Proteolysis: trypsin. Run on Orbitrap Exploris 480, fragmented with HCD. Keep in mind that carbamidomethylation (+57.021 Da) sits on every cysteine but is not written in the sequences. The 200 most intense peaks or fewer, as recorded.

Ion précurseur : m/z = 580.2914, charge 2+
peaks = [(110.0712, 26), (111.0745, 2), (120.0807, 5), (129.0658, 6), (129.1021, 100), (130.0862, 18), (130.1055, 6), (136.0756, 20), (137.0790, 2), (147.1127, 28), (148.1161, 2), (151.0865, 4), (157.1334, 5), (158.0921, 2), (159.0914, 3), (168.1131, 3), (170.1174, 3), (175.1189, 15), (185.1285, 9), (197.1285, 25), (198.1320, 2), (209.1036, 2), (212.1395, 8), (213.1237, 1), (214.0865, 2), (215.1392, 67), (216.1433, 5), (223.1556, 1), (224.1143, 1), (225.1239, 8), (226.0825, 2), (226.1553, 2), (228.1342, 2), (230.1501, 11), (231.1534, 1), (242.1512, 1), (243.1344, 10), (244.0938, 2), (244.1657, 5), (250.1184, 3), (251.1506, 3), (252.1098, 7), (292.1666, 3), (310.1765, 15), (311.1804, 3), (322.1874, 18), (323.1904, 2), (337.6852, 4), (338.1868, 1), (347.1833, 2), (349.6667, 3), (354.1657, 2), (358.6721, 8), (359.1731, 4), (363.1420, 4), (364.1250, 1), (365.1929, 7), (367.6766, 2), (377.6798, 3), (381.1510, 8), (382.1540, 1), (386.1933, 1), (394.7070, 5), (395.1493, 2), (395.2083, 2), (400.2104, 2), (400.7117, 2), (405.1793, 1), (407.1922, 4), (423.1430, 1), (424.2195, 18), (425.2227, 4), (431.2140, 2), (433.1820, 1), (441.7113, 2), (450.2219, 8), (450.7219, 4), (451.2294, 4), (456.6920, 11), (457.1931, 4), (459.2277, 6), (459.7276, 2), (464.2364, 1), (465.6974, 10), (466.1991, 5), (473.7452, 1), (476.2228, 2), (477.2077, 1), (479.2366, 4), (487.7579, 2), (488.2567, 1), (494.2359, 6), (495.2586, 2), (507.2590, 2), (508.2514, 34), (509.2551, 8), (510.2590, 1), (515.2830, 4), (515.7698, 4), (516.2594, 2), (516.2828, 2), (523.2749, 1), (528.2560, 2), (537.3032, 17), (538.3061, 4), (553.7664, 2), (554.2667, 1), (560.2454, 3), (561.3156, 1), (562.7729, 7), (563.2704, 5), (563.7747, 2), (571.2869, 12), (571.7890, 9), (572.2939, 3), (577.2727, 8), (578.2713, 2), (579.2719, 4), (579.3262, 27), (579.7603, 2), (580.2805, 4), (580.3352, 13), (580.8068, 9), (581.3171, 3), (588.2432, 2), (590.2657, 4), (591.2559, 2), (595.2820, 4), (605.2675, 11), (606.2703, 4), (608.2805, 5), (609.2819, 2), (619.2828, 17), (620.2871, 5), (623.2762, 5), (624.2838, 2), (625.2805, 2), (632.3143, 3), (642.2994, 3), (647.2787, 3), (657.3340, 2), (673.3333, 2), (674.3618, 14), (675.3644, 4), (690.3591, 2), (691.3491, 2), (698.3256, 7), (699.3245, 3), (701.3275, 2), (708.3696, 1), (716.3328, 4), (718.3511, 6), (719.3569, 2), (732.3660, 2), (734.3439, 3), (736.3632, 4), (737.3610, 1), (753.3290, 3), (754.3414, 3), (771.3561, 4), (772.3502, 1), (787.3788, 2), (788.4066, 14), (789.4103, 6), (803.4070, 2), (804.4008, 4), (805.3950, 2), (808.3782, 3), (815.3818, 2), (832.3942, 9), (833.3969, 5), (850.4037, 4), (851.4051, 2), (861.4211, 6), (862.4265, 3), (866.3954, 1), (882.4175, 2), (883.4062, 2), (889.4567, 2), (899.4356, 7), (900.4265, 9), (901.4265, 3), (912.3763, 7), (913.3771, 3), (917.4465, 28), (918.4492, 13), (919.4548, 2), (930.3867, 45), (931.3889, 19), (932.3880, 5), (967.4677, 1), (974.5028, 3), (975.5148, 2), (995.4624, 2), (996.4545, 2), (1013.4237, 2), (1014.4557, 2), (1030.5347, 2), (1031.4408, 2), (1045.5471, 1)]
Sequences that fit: {"EIENHLNYK": "secure"}
PTMs: none
Precursor error: +1.1 ppm
Backbone bonds with an ion: 8 of 8
Measured neutral mass: 1158.568 Da
Order taken from the database: none
Peak assignments:
- 110.0712: imm. H
- 111.0745: imm. H iso1
- 129.1021: y1-H2O
- 130.0862: y1-NH3
- 130.1055: y1-H2O iso1
- 136.0756: imm. Y
- 137.0790: imm. Y iso1
- 147.1127: y1
- 148.1161: y1 iso1
- 215.1392: a2
- 216.1433: a2 iso1
- 223.1556: HL-CO internal
- 224.1143: NH-CO internal
- 225.1239: b2-H2O
- 226.0825: EN-H2O internal
- 228.1342: LN internal
- 243.1344: b2
- 244.0938: EN internal
- 251.1506: HL internal
- 252.1098: NH internal
- 292.1666: y2-H2O
- 310.1765: y2
- 311.1804: y2 iso1
- 337.6852: y5²⁺
- 338.1868: y5²⁺ iso1
- 354.1657: b3-H2O
- 363.1420: ENH-H2O internal
- 365.1929: NHL internal
- 381.1510: ENH internal
- 382.1540: ENH internal iso1
- 386.1933: y6-NH3²⁺
- 394.7070: y6²⁺
- 395.2083: y6²⁺ iso1
- 407.1922: y3-NH3
- 424.2195: y3
- 425.2227: y3 iso1
- 450.2219: y7-H2O²⁺
- 450.7219: y7-H2O²⁺ iso1
- 459.2277: y7²⁺
- 459.7276: y7²⁺ iso1
- 479.2366: NHLN internal
- 494.2359: IENH internal
- 507.2590: y8-NH3²⁺
- 515.7698: y8²⁺
- 528.2560: HLNY internal
- 537.3032: y4
- 538.3061: y4 iso1
- 571.2869: parent-H2O²⁺
- 571.7890: parent-H2O²⁺ iso1
- 572.2939: parent-H2O²⁺ iso2
- 595.2820: a5
- 605.2675: b5-H2O
- 606.2703: b5-H2O iso1
- 623.2762: b5
- 624.2838: b5 iso1
- 657.3340: y5-NH3
- 674.3618: y5
- 675.3644: y5 iso1
- 708.3696: a6
- 718.3511: b6-H2O
- 719.3569: b6-H2O iso1
- 736.3632: b6
- 737.3610: b6 iso1
- 788.4066: y6
- 789.4103: y6 iso1
- 832.3942: b7-H2O
- 833.3969: b7-H2O iso1
- 850.4037: b7
- 851.4051: b7 iso1
- 899.4356: y7-H2O
- 900.4265: y7-NH3
- 901.4265: y7-NH3 iso1
- 917.4465: y7
- 918.4492: y7 iso1
- 919.4548: y7 iso2
- 995.4624: b8-H2O
- 1030.5347: y8